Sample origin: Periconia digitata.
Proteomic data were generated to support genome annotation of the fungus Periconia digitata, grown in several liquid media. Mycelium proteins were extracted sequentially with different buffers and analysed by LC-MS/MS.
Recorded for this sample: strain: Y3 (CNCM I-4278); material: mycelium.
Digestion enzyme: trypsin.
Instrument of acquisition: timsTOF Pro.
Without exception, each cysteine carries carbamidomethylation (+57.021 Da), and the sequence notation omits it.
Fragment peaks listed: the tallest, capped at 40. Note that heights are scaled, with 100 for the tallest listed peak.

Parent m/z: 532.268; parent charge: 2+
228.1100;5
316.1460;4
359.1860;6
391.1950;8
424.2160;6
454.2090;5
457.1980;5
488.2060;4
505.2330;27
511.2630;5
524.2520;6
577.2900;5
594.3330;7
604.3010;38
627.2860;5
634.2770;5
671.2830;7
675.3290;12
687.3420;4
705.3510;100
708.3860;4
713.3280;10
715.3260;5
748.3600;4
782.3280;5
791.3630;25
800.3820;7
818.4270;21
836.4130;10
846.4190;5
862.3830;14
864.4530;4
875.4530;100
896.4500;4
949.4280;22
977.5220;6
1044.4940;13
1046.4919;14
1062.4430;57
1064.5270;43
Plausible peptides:
* STGLTVNSER [0.99]
Monoisotopic mass: 1062.5306 Da; Share of listed intensity explained: 48%; Bonds covered: 6 of 9; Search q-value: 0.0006; Protein match: Uncharacterized protein (PDIGIT_LOCUS9028, A0A9W4UHA9); Protein's organism: Periconia digitata; Precursor neutral mass: 1062.521 Da; Residues whose order the peaks leave open: S1-T2, S8-R10
Matched peaks: b4 at 359.1860 | y3 at 391.1950 | y4-NH3 at 488.2060 | y4 at 505.2330 | y5 at 604.3010 | y6-H2O at 687.3420 | y6 at 705.3510 | y7 at 818.4270 | y8 at 875.4530